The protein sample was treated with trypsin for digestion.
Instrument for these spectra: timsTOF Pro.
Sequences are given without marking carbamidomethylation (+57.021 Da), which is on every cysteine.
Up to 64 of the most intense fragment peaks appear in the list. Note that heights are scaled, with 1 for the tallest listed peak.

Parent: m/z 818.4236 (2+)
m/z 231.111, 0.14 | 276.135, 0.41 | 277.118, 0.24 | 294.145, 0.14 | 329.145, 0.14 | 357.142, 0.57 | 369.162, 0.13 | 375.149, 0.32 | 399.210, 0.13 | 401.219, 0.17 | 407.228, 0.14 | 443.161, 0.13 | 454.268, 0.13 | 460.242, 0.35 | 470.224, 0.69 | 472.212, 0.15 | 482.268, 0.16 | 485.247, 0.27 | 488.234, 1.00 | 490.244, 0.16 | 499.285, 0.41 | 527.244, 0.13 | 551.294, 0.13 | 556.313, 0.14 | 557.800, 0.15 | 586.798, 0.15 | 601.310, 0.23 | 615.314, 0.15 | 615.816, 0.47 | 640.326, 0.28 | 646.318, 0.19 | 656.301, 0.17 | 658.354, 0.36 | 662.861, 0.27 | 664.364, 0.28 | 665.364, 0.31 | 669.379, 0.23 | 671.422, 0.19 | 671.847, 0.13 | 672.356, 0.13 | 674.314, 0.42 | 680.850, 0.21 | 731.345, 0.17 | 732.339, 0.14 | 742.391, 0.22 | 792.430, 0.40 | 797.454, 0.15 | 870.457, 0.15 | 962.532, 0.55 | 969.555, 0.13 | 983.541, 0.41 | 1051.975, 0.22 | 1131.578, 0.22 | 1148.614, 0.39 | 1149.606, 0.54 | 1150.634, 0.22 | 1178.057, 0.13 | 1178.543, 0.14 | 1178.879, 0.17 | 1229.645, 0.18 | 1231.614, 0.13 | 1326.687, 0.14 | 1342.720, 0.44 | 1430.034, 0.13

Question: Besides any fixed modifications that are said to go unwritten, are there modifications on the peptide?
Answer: No modifications to list.

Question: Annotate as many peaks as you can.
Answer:
- y2 +QF, 294.145
- y3 +L, 407.228
- y5 +KE, 664.364
- y6 +Q, 792.430
- y8 +GI, 962.532
- y9 +W, 1148.614
- b4, 375.149
- b5 +L, 488.234
- b6 +W, 674.314
- b7 +G, 731.345
- b11++, 615.314
- b12 +L, 1342.720
- b12++, 671.847
- y2-H2O, 276.135
- y2-NH3, 277.118
- y9-NH3, 1131.578
- b4-H2O, 357.142
- b5-H2O, 470.224
- b6-H2O, 656.301
- a5, 460.242
- a6, 646.318
- internal TLW, 401.219
- internal WGIQ, 485.247
- internal IQKE, 499.285

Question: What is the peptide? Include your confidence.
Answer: SADTLWGIQKELQF
Assignment confidence: firm

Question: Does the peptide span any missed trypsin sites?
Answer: 1 in total, after K10.

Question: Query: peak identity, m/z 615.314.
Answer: m/z 615.314 = b11++; the first 11 residues (SADTLWGIQKE), charge 2+.